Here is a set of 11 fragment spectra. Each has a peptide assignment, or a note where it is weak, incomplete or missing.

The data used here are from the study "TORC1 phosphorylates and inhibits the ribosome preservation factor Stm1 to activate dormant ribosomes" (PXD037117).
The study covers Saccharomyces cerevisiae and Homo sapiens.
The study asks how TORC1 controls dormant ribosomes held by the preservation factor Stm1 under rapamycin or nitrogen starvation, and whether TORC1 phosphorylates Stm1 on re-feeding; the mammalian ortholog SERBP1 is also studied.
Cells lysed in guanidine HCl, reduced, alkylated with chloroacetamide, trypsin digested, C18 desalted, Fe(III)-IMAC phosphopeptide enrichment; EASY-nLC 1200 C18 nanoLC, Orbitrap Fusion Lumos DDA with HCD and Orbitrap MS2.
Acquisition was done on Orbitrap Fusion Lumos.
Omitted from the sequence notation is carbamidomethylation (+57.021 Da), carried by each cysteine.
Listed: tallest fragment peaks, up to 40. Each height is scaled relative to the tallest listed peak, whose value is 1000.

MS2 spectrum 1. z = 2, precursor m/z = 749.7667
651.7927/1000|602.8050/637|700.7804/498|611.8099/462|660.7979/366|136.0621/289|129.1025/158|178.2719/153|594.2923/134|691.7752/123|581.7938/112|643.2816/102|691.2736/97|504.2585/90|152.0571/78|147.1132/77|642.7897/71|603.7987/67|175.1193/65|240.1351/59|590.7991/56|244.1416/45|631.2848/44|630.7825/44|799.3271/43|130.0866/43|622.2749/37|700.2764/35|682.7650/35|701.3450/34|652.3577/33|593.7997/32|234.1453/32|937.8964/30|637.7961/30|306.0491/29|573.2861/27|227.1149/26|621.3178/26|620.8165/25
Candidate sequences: no confident match

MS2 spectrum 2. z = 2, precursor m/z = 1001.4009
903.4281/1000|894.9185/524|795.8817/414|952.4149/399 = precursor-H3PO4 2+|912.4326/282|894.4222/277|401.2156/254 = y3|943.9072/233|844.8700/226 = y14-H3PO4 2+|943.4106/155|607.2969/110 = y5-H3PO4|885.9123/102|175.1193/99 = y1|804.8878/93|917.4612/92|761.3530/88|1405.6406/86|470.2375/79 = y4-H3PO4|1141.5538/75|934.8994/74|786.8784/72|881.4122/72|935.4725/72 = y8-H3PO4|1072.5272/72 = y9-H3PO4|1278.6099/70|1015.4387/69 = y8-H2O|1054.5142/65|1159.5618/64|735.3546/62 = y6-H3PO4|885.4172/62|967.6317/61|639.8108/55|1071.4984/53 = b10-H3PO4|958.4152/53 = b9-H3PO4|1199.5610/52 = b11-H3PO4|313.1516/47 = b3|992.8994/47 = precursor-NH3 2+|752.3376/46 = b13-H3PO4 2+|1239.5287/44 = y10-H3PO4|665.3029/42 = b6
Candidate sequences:
1) NTPSQHS(ph)HSIQHS(ph)PER: 0.40
2) NTPS(ph)QHSHSIQHS(ph)PER: 0.35
3) NT(ph)PSQHSHSIQHS(ph)PER: 0.10
4) NTPSQHSHS(ph)IQHS(ph)PER: 0.10
The fragments leave the site open.

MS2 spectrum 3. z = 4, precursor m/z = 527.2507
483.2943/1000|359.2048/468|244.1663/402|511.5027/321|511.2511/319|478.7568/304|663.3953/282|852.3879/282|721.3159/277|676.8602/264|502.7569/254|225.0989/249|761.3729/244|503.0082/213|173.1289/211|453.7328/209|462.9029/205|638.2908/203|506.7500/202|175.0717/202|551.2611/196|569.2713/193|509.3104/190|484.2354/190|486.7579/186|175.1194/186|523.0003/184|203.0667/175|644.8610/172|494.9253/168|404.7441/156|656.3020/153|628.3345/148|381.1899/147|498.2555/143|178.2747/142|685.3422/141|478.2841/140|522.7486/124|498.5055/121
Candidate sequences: no confident match

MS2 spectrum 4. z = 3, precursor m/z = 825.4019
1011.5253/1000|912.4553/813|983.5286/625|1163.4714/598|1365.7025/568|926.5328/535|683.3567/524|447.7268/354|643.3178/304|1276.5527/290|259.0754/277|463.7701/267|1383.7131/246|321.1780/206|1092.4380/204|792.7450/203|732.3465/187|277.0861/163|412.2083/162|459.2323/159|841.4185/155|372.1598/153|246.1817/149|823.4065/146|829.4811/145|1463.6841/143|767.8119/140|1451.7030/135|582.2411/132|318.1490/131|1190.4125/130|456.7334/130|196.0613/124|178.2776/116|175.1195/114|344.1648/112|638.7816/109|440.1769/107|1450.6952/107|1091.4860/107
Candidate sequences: not identified

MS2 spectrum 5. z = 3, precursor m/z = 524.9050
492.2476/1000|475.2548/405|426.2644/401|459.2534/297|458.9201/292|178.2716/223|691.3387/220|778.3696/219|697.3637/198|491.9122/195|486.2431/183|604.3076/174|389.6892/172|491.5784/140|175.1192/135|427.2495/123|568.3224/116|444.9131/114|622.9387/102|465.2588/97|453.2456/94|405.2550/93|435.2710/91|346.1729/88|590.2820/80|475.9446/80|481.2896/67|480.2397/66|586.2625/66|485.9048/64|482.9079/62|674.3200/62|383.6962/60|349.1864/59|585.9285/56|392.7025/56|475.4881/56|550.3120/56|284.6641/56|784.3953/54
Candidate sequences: no confident match

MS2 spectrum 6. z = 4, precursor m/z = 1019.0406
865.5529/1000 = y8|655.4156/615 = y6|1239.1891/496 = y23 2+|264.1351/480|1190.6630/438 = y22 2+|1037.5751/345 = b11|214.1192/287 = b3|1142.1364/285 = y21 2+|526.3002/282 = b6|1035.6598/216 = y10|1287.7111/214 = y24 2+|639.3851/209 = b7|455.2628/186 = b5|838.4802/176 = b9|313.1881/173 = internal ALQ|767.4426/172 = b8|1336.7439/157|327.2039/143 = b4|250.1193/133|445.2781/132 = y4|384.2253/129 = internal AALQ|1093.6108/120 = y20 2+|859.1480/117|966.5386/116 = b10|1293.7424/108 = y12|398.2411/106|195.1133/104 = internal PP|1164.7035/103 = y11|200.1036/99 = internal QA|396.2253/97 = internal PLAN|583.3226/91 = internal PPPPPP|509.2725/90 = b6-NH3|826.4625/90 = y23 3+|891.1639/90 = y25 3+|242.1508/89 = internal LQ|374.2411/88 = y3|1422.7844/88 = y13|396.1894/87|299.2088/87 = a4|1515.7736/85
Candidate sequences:
1) AAALQALQAQAPTS(ph)PPPPPPPLKAEQEEEGLPLPLANIK: 0.85
2) AAALQALQAQAPT(ph)SPPPPPPPLKAEQEEEGLPLPLANIK: 0.10
The fragments leave the site open.
PTMs: phosphorylation on S14
Elemental formula: C181H295N46O58P

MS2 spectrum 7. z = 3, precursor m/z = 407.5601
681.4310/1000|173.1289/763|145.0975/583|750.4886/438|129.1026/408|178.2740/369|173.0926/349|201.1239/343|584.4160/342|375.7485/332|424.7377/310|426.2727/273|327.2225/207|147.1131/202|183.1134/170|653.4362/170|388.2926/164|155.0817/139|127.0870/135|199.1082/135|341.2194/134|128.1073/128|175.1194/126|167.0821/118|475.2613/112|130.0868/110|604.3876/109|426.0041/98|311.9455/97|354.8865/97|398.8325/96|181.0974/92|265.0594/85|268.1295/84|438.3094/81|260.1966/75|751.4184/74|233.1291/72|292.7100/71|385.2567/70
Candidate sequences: none found

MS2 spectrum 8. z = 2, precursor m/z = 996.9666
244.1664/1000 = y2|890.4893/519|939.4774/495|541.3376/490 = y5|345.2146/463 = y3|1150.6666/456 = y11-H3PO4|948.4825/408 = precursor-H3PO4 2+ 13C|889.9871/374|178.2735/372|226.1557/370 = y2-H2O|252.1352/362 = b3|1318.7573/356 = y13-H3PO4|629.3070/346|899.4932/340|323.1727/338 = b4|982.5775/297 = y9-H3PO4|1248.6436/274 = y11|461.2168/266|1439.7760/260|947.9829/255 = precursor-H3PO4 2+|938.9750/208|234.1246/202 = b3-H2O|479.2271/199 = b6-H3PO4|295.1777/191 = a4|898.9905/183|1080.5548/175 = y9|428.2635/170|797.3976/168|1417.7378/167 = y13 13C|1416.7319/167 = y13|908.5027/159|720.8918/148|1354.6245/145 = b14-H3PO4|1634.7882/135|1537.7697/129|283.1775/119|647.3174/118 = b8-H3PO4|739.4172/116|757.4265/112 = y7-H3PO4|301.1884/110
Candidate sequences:
1) GPPASS(ph)PAPAPKFS(ph)PVTPK: 0.85
2) GPPAS(ph)SPAPAPKFS(ph)PVTPK: 0.10
The fragments leave the site open.
PTMs: phosphorylation on S6 and phosphorylation on S14
Elemental formula: C85H135N21O30P2

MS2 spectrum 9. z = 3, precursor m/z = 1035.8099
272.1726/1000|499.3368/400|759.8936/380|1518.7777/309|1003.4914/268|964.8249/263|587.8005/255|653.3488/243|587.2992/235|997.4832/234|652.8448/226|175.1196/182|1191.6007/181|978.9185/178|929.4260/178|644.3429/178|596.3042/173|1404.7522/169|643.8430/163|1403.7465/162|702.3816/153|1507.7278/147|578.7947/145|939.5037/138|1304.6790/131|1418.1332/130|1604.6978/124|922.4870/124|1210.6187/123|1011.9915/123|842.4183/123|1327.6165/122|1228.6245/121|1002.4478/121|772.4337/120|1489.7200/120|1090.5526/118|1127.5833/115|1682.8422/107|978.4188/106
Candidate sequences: unknown

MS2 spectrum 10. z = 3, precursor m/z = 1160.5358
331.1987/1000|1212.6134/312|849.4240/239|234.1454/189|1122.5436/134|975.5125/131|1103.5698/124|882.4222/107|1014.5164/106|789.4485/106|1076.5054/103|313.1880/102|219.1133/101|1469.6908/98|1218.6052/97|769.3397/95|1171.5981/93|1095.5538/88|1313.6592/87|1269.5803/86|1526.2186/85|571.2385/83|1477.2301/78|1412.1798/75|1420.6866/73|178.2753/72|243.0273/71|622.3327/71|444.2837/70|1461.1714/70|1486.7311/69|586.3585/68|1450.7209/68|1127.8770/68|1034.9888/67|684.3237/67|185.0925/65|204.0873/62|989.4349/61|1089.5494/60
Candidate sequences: unknown

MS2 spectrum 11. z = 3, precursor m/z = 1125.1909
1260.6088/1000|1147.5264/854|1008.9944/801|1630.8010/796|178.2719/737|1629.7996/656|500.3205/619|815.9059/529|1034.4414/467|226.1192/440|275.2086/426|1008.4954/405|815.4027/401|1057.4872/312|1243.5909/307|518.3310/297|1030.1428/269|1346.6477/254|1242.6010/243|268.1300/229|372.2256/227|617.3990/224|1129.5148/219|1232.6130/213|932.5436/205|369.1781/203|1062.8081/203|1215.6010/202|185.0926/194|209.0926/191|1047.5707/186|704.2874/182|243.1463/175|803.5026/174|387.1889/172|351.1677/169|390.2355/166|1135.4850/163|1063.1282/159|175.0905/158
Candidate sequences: unknown